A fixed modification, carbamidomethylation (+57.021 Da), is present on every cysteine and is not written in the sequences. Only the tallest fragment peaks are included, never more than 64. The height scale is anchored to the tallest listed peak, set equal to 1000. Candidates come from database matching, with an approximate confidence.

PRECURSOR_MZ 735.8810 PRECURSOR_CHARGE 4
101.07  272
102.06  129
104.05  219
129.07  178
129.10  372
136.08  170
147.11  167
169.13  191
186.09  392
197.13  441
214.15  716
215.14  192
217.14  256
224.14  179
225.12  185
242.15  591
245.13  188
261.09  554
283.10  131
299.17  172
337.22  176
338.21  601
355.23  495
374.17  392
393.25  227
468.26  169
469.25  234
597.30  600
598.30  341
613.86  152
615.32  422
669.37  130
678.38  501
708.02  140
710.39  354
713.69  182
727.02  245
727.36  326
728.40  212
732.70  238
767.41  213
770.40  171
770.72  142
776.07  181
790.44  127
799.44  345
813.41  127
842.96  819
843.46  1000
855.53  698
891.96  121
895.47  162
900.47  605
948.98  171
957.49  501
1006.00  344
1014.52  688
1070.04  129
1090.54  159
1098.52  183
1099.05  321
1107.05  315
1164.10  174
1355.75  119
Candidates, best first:
1) QLLMELGQNNDSEIEENKPKLEQLK - 0.99
Monoisotopic mass: 2939.4910 Da
Error: +1.3 ppm
Bond coverage: 13 of 24
Species: Homo sapiens
Explained peaks: a1 101.07 | immonium E 102.06 | immonium M 104.05 | y1-H2O 129.10 | y1 147.11 | int GQ 186.09 | a2 214.15 | int LM-CO 217.14 | b2-H2O 224.14 | b2-NH3 225.12 | b2 242.15 | int LM 245.13 | int ME 261.09 | int LGQ 299.17 | b3-H2O 337.22 | b3-NH3 338.21 | b3 355.23 | int LME 374.17 | b4-H2O 468.26 | b4-NH3 469.25 | b5-H2O 597.30 | y10++ 613.86 | b5 615.32 | y11-H2O++ 669.37 | y11++ 678.38 | b6-H2O 710.39 | b6 728.40 | b7-H2O 767.41 | y20+++ 776.07 | y13-H2O++ 790.44 | y13++ 799.44 | y14++ 842.96 | y14++ 13C 843.46 | y7 855.53 | y15-NH3++ 891.96 | b8-H2O 895.47 | y15++ 900.47 | y16-NH3++ 948.98 | y16++ 957.49 | y17-NH3++ 1006.00 | y17++ 1014.52 | y18-NH3++ 1070.04 | y19++ 1107.05 | y11 1355.75

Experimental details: Sample source (organism): Homo sapiens. Recorded for this sample: extract: whole proteome; method: triplex SILAC (light/medium/heavy), basic reversed-phase fractionation, Q Exactive; silac mix: light DMSO, medium lenalidomide 1 uM, heavy lenalidomide 10 uM; fraction: 02. Digestion protease: trypsin. Ion dissociation was performed by HCD.